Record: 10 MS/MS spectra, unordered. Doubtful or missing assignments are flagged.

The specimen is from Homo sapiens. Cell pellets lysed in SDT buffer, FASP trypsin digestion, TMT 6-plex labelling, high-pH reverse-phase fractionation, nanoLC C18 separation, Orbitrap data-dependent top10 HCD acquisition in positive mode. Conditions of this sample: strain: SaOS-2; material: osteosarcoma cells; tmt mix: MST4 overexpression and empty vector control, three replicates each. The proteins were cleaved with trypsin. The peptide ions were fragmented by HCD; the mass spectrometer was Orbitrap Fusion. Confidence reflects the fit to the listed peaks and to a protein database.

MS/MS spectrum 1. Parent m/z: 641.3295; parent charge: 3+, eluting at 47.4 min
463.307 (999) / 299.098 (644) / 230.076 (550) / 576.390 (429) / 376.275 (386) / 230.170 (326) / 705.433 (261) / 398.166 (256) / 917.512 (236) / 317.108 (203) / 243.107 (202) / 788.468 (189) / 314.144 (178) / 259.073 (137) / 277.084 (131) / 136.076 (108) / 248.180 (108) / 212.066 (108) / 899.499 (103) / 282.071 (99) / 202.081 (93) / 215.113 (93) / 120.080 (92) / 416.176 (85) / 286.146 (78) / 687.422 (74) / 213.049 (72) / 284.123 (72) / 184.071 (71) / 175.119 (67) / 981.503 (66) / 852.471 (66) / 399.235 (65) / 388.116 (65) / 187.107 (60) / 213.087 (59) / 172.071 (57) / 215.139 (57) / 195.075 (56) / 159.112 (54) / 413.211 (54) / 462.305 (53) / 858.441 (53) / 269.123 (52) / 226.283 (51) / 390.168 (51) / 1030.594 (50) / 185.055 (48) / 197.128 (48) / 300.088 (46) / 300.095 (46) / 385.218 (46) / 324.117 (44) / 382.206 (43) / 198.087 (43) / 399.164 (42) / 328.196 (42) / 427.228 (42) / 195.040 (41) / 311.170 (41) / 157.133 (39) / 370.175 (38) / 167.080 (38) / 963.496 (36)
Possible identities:
1. NDSVVAGGGAIEM[Oxidation]ELSK[TMT6plex]	0.99
PTMs: oxidation on M13 and a TMT 6/10/11-plex tag on K17; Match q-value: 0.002; Precursor neutral mass: 1920.967 Da
Assigned peaks: SV-CO internal 159.11 | GGG internal 172.07 | SV internal 187.11 | a(2)+ 202.08 | b(2)-H2O+ 212.07 | b(2)-NH3+ 213.05 | b(2)+ 230.08 | whole tag 230.17 | AGGG internal 243.11 | EM[Oxidation]-H2O internal 259.07 | EM[Oxidation] internal 277.08 | b(3)-H2O+ 299.10 | b(3)+ 317.11 | y(1)+ 376.28 | IEM[Oxidation] internal 390.17 | b(4)-H2O+ 398.17 | b(4)+ 416.18 | y(2)+ 463.31 | y(3)+ 576.39 | y(4)-H2O+ 687.42 | y(4)+ 705.43 | y(5)-CH4SO+ 788.47 | y(5)+ 852.47 | y(6)-CH4SO+ 917.51 | y(6)-H2O+ 963.50 | y(6)+ 981.50 | y(7)-CH4SO+ 1030.59

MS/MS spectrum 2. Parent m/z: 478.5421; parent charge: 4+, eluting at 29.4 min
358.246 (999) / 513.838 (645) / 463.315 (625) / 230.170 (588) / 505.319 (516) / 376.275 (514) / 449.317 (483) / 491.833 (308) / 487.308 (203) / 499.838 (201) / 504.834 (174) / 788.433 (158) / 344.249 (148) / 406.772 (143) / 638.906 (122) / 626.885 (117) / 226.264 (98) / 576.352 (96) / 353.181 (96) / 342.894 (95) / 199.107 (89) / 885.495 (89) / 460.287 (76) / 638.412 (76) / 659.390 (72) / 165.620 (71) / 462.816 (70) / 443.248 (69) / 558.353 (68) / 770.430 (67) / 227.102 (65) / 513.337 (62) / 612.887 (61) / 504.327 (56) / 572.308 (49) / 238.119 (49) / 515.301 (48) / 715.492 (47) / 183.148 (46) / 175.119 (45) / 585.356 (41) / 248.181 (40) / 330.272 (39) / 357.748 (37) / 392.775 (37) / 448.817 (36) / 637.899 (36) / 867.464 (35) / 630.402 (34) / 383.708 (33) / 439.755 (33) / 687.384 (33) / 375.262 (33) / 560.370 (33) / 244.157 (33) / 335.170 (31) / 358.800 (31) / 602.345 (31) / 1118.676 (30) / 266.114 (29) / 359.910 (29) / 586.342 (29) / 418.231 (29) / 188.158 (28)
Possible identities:
1. [TMT6plex]-QK[TMT6plex]PITPET[Dehydrated]AEK[TMT6plex]	0.90
PTMs: a TMT 6/10/11-plex tag on the N-terminus, a TMT 6/10/11-plex tag on K2, dehydration on T8 and a TMT 6/10/11-plex tag on K11; Precursor neutral mass: 1910.139 Da
Assigned peaks: TP internal 199.11 | PE internal 227.10 | whole tag 230.17 | y(2)-H2O++ 244.16 | b(2)++ 358.25 | y(1)+ 376.28 | b(3)++ 406.77 | y(6)++ 443.25 | b(4)++ 463.32 | y(2)-H2O+ 487.31 | b(5)-H2O++ 504.83 | y(2)+ 505.32 | b(5)++ 513.84 | y(3)+ 576.35 | b(7)++ 626.89 | y(4)+ 659.39 | b(2)+ 715.49 | y(5)-H2O+ 770.43 | y(5)+ 788.43

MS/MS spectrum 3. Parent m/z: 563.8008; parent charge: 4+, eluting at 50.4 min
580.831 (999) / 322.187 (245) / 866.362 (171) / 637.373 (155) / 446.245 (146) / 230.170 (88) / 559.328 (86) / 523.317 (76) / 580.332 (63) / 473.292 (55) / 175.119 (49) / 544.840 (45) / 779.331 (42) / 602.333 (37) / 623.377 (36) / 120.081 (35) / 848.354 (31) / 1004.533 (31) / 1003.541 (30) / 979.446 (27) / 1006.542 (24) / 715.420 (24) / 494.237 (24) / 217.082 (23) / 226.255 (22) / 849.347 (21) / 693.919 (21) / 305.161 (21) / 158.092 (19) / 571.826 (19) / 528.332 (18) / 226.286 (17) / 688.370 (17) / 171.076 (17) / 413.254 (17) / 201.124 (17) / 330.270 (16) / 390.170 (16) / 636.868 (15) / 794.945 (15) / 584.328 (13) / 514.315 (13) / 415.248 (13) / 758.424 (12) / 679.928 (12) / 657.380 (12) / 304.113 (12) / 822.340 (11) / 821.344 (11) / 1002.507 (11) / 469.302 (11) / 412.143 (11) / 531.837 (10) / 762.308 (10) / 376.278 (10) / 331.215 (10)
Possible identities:
1. [TMT6plex]-TDLEK[TMT6plex]DIISDT[Dehydrated]SGDFR	0.45
2. [TMT6plex]-TDLEK[TMT6plex]DIISDTS[Dehydrated]GDFR	0.35
Precursor neutral mass: 2251.174 Da
Assigned peaks (first sequence): imm(F) 120.08 | y(1)-NH3+ 158.09 | T[Dehydrated]S internal 171.08 | y(1)+ 175.12 | IS internal 201.12 | whole tag 230.17 | y(2)-NH3+ 305.16 | y(2)+ 322.19 | b(1)+ 331.22 | y(7)++ 390.17 | b(2)+ 446.25 | K[TMT6plex]D internal 473.29 | y(4)+ 494.24 | b(5)-H2O++ 514.32 | b(5)++ 523.32 | b(3)+ 559.33 | b(6)-H2O++ 571.83 | b(6)++ 580.83 | EK[TMT6plex]D internal 602.33 | b(7)++ 637.37 | b(4)+ 688.37 | b(8)++ 693.92 | DLEK[TMT6plex] internal 715.42 | y(7)-NH3+ 762.31 | y(7)+ 779.33 | b(10)++ 794.95 | y(8)-H2O+ 848.35 | y(8)+ 866.36 | y(9)+ 979.45

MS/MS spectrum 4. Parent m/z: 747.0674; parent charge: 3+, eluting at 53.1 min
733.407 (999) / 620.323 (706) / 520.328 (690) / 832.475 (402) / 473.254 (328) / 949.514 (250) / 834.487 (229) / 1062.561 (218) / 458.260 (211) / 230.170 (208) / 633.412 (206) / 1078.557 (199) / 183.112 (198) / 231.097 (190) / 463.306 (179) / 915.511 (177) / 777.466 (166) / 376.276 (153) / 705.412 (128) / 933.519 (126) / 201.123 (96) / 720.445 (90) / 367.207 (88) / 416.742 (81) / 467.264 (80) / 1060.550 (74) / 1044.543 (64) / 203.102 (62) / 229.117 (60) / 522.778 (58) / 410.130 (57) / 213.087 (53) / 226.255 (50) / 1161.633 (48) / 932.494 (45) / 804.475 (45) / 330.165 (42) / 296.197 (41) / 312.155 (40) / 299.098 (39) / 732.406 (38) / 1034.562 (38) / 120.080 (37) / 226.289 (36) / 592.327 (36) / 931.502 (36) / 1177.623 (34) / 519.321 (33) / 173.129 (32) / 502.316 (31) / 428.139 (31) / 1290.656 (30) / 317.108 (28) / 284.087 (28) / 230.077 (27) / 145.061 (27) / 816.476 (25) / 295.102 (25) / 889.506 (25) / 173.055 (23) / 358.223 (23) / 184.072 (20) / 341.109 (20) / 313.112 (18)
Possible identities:
1. [TMT6plex]-GADFLVTEVEN[Deamidated]GGSLGSK[TMT6plex]	0.99
PTMs: a TMT 6/10/11-plex tag on the N-terminus, deamidation on N11 and a TMT 6/10/11-plex tag on K18; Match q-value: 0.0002; Precursor neutral mass: 2238.180 Da
Assigned peaks: imm(F) 120.08 | GS internal 145.06 | N[Deamidated]G internal 173.06 | VT-CO internal 173.13 | VT-H2O internal 183.11 | VT internal 201.12 | TE-CO internal 203.10 | TE-H2O internal 213.09 | EV internal 229.12 | N[Deamidated]GG internal 230.08 | whole tag 230.17 | TE internal 231.10 | VTE-H2O internal 312.16 | N[Deamidated]GGS internal 317.11 | VTE internal 330.17 | y(1)+ 376.28 | y(2)+ 463.31 | b(3)+ 473.25 | y(3)-H2O+ 502.32 | y(3)+ 520.33 | a(4)+ 592.33 | b(4)+ 620.32 | y(4)+ 633.41 | a(5)+ 705.41 | y(5)+ 720.45 | b(5)+ 733.41 | y(6)+ 777.47 | a(6)+ 804.48 | y(7)-H2O+ 816.48 | b(6)+ 832.48 | y(7)+ 834.49 | b(7)-H2O+ 915.51 | y(8)-H2O+ 931.50 | y(8)-NH3+ 932.49 | b(7)+ 933.52 | y(8)+ 949.51 | y(9)-H2O+ 1060.55 | b(8)+ 1062.56 | y(9)+ 1078.56 | b(9)+ 1161.63 | y(10)+ 1177.62

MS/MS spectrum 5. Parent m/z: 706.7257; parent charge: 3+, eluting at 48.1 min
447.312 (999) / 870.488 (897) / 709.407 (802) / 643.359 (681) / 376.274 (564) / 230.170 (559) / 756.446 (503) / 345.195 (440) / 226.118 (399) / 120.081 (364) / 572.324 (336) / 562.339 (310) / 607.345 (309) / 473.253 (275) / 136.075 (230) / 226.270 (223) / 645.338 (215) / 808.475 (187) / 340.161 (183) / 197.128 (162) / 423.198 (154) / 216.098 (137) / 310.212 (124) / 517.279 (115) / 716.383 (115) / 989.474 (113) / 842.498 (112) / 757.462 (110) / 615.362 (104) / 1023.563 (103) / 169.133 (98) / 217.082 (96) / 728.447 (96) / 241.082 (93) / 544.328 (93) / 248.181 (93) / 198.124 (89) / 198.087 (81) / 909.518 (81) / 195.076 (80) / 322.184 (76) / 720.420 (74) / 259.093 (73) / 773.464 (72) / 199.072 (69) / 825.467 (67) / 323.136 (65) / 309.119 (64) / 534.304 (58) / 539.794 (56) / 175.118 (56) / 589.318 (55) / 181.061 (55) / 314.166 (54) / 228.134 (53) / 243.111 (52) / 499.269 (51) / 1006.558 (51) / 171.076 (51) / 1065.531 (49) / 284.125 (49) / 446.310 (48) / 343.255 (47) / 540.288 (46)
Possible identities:
1. [TMT6plex]-N[Deamidated]QVALNPQNTVFDAK[TMT6plex]	0.99
PTMs: a TMT 6/10/11-plex tag on the N-terminus, deamidation on N1 and a TMT 6/10/11-plex tag on K15; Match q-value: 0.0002; Precursor neutral mass: 2117.155 Da
Assigned peaks: imm(F) 120.08 | NT-H2O internal 198.09 | PQ-CO internal 198.12 | NT internal 216.10 | PQ internal 226.12 | QV internal 228.13 | whole tag 230.17 | QN internal 243.11 | NPQ internal 340.16 | b(1)+ 345.20 | y(1)+ 376.27 | y(2)+ 447.31 | b(2)+ 473.25 | a(3)+ 544.33 | y(3)+ 562.34 | b(3)+ 572.32 | a(4)+ 615.36 | b(4)+ 643.36 | y(4)+ 709.41 | a(5)+ 728.45 | b(5)+ 756.45 | y(5)+ 808.48 | b(6)+ 870.49 | y(6)+ 909.52 | y(7)+ 1023.56

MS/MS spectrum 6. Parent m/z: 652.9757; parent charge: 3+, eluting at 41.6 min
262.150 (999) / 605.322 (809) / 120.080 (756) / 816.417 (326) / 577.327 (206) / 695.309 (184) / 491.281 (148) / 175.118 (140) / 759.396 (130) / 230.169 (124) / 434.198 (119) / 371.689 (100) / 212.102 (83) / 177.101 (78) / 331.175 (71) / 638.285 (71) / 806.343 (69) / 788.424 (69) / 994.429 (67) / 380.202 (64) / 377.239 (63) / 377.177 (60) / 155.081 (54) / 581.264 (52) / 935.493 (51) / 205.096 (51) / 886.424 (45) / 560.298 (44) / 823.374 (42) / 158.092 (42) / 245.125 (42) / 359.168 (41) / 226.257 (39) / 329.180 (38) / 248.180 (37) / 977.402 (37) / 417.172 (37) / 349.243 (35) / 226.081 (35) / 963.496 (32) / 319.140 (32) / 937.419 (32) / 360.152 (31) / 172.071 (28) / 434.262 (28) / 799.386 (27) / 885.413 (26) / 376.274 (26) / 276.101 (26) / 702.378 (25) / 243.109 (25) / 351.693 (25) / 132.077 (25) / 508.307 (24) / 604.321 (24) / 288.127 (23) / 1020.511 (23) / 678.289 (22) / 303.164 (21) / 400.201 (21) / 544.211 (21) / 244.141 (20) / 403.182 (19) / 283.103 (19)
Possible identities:
1. [TMT6plex]-FGGNPGGFGNQGGFGN[Deamidated]SR	0.99
PTMs: a TMT 6/10/11-plex tag on the N-terminus and deamidation on N16; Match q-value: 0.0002; Precursor neutral mass: 1955.905 Da
Assigned peaks: imm(F) 120.08 | PG internal 155.08 | y(1)-NH3+ 158.09 | GN internal 172.07 | y(1)+ 175.12 | GF-CO internal 177.10 | GF internal 205.10 | NP internal 212.10 | whole tag 230.17 | NQ internal 243.11 | y(2)-H2O+ 244.14 | y(2)-NH3+ 245.13 | y(2)+ 262.15 | FGN internal 319.14 | a(1)+ 349.24 | y(3)-H2O+ 359.17 | y(3)-NH3+ 360.15 | y(3)+ 377.18 | b(1)+ 377.24 | y(8)-H2O++ 403.18 | y(4)-NH3+ 417.17 | y(4)+ 434.20 | b(2)+ 434.26 | b(3)+ 491.28 | a(4)+ 577.33 | y(5)+ 581.26 | b(4)+ 605.32 | y(6)+ 638.29 | y(7)-NH3+ 678.29 | y(7)+ 695.31 | b(5)+ 702.38 | b(6)+ 759.40 | a(7)+ 788.42 | b(7)-NH3+ 799.39 | y(8)-NH3+ 806.34 | b(7)+ 816.42 | y(8)+ 823.37 | a(8)+ 935.49 | y(9)+ 937.42 | b(8)+ 963.50 | y(10)-NH3+ 977.40 | y(10)+ 994.43 | b(9)+ 1020.51

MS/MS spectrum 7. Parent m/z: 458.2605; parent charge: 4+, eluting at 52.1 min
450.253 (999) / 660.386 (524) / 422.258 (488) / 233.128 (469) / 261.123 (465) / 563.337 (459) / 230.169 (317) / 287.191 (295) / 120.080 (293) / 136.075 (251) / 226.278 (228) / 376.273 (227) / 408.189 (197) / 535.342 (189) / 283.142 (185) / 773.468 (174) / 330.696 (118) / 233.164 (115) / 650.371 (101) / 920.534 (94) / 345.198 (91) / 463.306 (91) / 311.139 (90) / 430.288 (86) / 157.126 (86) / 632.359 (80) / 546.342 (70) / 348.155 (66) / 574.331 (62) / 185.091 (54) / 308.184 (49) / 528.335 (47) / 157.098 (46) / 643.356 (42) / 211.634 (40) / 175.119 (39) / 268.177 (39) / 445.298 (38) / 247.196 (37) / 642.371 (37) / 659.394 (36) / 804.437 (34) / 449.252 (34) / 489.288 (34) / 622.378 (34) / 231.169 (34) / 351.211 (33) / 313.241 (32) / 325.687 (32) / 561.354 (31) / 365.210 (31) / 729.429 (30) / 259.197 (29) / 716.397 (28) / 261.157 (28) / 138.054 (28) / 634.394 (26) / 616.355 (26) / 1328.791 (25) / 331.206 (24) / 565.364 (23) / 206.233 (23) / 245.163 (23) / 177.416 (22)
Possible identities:
1. [TMT6plex]-GYISPYFINT[Dehydrated]SK[TMT6plex]	0.85
PTMs: a TMT 6/10/11-plex tag on the N-terminus, dehydration on T10 and a TMT 6/10/11-plex tag on K12; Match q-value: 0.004; Precursor neutral mass: 1829.013 Da
Assigned peaks: imm(F) 120.08 | imm(Y) 136.08 | SP-CO internal 157.10 | SP internal 185.09 | whole tag 230.17 | PY-CO internal 233.13 | FI-CO internal 233.16 | a(1)+ 259.20 | PY internal 261.12 | FI internal 261.16 | YF-CO internal 283.14 | b(1)+ 287.19 | YF internal 311.14 | y(4)++ 330.70 | SPY internal 348.16 | y(1)+ 376.27 | PYF internal 408.19 | a(2)+ 422.26 | y(2)-H2O+ 445.30 | b(2)+ 450.25 | y(2)+ 463.31 | y(3)-H2O+ 528.34 | a(3)+ 535.34 | y(3)+ 546.34 | b(3)+ 563.34 | a(4)+ 622.38 | b(4)-H2O+ 632.36 | y(4)-H2O+ 642.37 | y(4)-NH3+ 643.36 | b(4)+ 650.37 | y(4)+ 660.39 | y(5)+ 773.47 | y(6)+ 920.53

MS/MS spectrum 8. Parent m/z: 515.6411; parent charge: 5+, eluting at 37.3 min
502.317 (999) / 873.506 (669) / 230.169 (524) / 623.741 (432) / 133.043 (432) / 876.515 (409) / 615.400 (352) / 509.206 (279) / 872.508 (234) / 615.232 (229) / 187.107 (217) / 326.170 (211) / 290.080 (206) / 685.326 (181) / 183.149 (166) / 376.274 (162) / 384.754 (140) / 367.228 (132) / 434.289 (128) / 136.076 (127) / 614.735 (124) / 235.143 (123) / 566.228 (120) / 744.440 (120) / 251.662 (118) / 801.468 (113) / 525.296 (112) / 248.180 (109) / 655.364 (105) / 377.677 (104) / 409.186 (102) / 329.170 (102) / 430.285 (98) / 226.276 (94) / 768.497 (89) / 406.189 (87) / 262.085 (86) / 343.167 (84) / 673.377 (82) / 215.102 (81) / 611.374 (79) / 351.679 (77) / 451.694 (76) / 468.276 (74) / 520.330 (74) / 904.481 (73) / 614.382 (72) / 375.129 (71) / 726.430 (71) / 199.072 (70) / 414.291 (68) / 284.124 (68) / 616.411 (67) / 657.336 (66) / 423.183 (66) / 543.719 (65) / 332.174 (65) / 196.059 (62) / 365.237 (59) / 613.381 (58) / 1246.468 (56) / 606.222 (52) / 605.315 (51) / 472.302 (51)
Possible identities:
1. [TMT6plex]-HTGC[Carbamidomethyl]C[Carbamidomethyl]GDNDPIDVC[Carbamidomethyl]EIGS[Dehydrated]K[TMT6plex]	0.90
PTMs: a TMT 6/10/11-plex tag on the N-terminus, carbamidomethylation on C4, carbamidomethylation on C5, carbamidomethylation on C14, dehydration on S18 and a TMT 6/10/11-plex tag on K19; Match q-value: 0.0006; Precursor neutral mass: 2573.169 Da
Assigned peaks: imm(C(cam)) 133.04 | whole tag 230.17 | y(3)++ 251.66 | DPI internal 326.17 | b(4)++ 343.17 | b(1)+ 367.23 | DVC[Carbamidomethyl] internal 375.13 | y(1)+ 376.27 | b(5)++ 423.18 | b(6)++ 451.69 | b(2)+ 468.28 | y(3)+ 502.32 | b(7)++ 509.21 | b(3)+ 525.30 | b(8)++ 566.23 | b(9)-H2O++ 614.74 | b(9)-NH3++ 615.23 | y(4)+ 615.40 | b(9)++ 623.74 | a(4)+ 657.34 | b(4)+ 685.33 | y(5)-H2O+ 726.43 | y(5)+ 744.44 | y(6)+ 904.48 | b(9)+ 1246.47

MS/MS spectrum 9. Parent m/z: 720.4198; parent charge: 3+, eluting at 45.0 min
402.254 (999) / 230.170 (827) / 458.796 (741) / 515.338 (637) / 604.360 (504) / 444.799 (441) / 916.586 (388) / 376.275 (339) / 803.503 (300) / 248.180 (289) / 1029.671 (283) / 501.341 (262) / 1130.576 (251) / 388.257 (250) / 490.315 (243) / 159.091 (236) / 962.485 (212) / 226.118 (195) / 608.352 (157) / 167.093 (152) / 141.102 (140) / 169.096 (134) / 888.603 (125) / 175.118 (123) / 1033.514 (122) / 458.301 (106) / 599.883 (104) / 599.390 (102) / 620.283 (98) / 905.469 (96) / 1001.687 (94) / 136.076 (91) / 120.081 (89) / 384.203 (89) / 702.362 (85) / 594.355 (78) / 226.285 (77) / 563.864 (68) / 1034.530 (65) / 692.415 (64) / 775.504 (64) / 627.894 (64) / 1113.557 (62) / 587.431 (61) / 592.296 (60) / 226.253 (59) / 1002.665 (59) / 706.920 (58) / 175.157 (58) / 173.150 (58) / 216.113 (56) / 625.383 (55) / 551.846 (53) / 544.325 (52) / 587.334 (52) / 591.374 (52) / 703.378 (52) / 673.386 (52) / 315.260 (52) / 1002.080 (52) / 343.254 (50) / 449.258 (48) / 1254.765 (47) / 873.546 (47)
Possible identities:
1. [TMT6plex]-K[TMT6plex]SELLPAGWN[Deamidated]NNK[TMT6plex]	0.99
PTMs: a TMT 6/10/11-plex tag on the N-terminus, a TMT 6/10/11-plex tag on K1, deamidation on N10 and a TMT 6/10/11-plex tag on K13; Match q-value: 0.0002; Precursor neutral mass: 2158.238 Da
Assigned peaks: PA-CO internal 141.10 | imm(W) 159.09 | PA internal 169.10 | PAG internal 226.12 | whole tag 230.17 | y(1)+ 376.28 | b(3)++ 402.25 | b(4)++ 458.80 | y(2)+ 490.32 | b(5)++ 515.34 | b(6)++ 563.86 | y(3)-NH3+ 587.33 | b(1)+ 587.43 | b(7)++ 599.39 | y(3)+ 604.36 | b(8)++ 627.89 | y(4)-NH3+ 702.36 | a(3)+ 775.50 | b(3)+ 803.50 | y(5)+ 905.47 | b(4)+ 916.59 | y(6)+ 962.49 | b(5)+ 1029.67 | y(7)+ 1033.51 | y(8)-NH3+ 1113.56 | y(8)+ 1130.58

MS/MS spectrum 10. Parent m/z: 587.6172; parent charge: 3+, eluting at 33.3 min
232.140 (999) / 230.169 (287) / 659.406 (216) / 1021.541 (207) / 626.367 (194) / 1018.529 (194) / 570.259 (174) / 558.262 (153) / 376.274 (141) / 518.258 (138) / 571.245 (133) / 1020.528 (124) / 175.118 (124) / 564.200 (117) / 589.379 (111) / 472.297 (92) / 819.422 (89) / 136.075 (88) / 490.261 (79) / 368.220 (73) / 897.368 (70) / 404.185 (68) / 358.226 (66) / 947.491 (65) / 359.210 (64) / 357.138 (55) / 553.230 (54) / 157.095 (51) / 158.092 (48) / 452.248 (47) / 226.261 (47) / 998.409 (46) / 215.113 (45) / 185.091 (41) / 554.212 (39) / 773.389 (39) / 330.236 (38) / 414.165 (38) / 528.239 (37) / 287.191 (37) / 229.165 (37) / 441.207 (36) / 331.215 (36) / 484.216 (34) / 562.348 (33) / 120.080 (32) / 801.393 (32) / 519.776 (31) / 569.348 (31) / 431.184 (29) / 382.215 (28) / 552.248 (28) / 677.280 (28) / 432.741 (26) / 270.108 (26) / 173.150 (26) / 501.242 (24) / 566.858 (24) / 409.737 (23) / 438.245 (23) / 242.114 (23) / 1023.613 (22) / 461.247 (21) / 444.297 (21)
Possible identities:
1. [TMT6plex]-ELPGHTGYLS[Dehydrated]C[Carbamidomethyl]C[Carbamidomethyl]R	0.90
PTMs: a TMT 6/10/11-plex tag on the N-terminus, dehydration on S10, carbamidomethylation on C11 and carbamidomethylation on C12; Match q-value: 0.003; Precursor neutral mass: 1759.830 Da
Assigned peaks: imm(Y) 136.08 | y(1)-NH3+ 158.09 | y(1)+ 175.12 | whole tag 230.17 | a(1)+ 331.22 | b(1)+ 359.21 | b(5)++ 382.22 | b(6)++ 432.74 | a(2)+ 444.30 | b(7)-H2O++ 452.25 | b(7)++ 461.25 | b(2)+ 472.30 | y(4)+ 564.20 | b(3)+ 569.35 | b(4)+ 626.37 | y(5)+ 677.28 | y(7)+ 897.37 | y(8)+ 998.41